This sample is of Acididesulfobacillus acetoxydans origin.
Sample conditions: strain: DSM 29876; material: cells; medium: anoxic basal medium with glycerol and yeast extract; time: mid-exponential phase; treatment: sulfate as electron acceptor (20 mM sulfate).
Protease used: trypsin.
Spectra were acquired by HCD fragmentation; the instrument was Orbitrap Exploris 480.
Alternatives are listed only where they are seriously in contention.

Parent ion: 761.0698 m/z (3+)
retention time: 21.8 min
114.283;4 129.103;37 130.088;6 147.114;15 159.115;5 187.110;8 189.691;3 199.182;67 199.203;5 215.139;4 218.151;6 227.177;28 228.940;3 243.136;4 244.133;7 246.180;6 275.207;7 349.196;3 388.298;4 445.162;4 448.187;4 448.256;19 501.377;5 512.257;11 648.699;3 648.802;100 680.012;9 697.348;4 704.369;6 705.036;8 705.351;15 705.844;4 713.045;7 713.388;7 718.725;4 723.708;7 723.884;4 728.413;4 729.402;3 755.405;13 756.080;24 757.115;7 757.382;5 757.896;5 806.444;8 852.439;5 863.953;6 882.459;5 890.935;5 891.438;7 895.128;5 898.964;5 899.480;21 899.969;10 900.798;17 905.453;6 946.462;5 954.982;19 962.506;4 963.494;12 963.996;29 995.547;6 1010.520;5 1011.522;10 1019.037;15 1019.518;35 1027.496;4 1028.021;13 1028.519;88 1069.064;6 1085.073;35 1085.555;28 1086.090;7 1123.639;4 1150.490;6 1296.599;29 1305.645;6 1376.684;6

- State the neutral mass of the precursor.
  Subtract 1.00728 from the m/z and multiply the result by 3: 2280.188 Da.

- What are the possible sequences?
  1) ILEEADEETKKEYSDILKK (near certain)

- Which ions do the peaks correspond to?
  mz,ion
147.11,y1 +K
275.21,y2 +K
388.30,y3 +L
501.38,y4 +I
995.55,y8
1123.64,y9 +K
898.96,y15^2
963.49,y16^2 +E
1028.02,y17^2 +E
227.18,b2 +IL
129.10,y1-H2O
130.09,y1-NH3
954.98,y16-NH3^2
1019.52,y17-NH3^2
199.18,a2
755.41,p-NH3^3

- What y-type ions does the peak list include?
  y1, y2, y3, y4, y8, y9, y15, y16 and y17.